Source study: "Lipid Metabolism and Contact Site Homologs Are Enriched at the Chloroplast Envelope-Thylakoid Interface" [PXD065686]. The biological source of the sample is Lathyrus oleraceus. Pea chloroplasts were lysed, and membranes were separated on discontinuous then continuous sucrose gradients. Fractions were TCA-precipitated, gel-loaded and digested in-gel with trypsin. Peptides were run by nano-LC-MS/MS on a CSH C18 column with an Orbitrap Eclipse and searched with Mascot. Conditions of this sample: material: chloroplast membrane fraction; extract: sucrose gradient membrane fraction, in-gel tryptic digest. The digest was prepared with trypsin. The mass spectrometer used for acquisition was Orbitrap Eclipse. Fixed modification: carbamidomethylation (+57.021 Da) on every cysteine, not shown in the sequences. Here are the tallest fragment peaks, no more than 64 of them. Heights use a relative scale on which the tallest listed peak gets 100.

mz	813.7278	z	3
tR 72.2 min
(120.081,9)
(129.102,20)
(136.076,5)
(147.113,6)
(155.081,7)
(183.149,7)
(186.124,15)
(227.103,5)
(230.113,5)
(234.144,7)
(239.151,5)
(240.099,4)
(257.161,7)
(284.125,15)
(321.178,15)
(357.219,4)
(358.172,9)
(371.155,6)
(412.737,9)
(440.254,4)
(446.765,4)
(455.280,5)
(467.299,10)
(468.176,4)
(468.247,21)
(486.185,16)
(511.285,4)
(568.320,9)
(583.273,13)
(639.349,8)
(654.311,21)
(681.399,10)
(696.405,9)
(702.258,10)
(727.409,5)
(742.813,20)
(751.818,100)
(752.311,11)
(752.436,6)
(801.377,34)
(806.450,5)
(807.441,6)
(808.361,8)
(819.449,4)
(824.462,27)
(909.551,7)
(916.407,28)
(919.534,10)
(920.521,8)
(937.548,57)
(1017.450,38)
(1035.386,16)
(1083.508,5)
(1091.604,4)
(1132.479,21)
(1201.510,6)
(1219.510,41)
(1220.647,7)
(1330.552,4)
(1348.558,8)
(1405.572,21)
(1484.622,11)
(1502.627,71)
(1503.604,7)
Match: GKAPITQQLPGESDTDFADFSSK
Chance of being right: 99%
Alternatives: -
Mods: none
Elemental formula: C106H163N27O39
Precursor error: +0.6 ppm
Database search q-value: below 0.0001
Protein match: Chloroplast stem-loop binding protein of 41 kDa b (KIW84_030679, A0A9D4XT18)
Measured neutral mass: 2438.162 Da
Order taken from the database: G1-K2, P4-I5, T6-Q7
Fragment matches: 120.081 [b3-H2O++]; 129.102 [y1-H2O+]; 147.113 [y1+]; 155.081 [internal PG]; 186.124 [b2+]; 230.113 [internal TQ]; 234.144 [y2+]; 239.151 [b3-H2O+]; 257.161 [b3+]; 284.125 [internal PGE]; 321.178 [y3+]; 358.172 [internal TQQ]; 371.155 [internal PGES]; 412.737 [b8++]; 440.254 [internal PITQ]; 467.299 [b5+]; 468.247 [y4+]; 486.185 [internal PGESD]; 583.273 [y5+]; 654.311 [y6+]; 696.405 [b7+]; 742.813 [y14-H2O++]; 751.818 [y14++]; 801.377 [y7+]; 806.450 [b8-H2O+]; 807.441 [b8-NH3+]; 808.361 [y15++]; 824.462 [b8+]; 909.551 [a9+]; 916.407 [y8+]; 919.534 [b9-H2O+]; 920.521 [b9-NH3+]; 937.548 [b9+]; 1017.450 [y9+]; 1083.508 [y20-NH3++]; 1132.479 [y10+]; 1201.510 [y11-H2O+]; 1219.510 [y11+]; 1330.552 [y12-H2O+]; 1348.558 [y12+]; 1405.572 [y13+]; 1484.622 [y14-H2O+]; 1502.627 [y14+]